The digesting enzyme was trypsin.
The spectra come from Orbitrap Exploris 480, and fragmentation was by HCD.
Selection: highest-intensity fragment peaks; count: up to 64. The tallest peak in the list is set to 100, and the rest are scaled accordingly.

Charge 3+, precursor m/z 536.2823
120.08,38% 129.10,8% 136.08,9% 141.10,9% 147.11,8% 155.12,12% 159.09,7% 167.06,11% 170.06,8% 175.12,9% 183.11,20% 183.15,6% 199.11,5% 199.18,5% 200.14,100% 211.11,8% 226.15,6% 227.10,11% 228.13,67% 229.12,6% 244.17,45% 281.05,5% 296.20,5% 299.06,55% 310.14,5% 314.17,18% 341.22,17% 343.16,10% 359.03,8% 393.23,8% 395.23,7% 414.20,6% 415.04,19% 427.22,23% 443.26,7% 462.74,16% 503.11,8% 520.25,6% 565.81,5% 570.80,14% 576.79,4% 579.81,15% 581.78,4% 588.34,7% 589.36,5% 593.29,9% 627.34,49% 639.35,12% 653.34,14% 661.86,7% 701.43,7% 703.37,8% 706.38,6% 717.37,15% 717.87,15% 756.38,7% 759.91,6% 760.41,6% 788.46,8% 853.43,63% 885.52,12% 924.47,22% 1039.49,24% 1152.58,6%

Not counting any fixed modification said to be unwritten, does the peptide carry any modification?
No modifications to list.

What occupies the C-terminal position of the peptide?
Arginine [R].

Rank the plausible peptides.
NLLNLDAPEPHAFR - near certain, 99%

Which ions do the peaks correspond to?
{"120.08": "immonium F", "175.12": "y1", "199.11": "internal-PE-28", "200.14": "a2", "211.11": "b2-17", "227.10": "internal-PE", "228.13": "b2", "229.12": "internal-LD", "314.17": "y5^2", "341.22": "b3", "343.16": "internal-NLD", "393.23": "y3", "414.20": "internal-NLDA", "427.22": "y7^2", "462.74": "y8^2", "520.25": "y9^2", "576.79": "y10^2", "627.34": "y5", "756.38": "y6", "853.43": "y7", "924.47": "y8", "1039.49": "y9", "1152.58": "y10"}

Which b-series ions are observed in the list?
b2 and b3.

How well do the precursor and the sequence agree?
-0.8 ppm, based on a calculated m/z of 536.2827.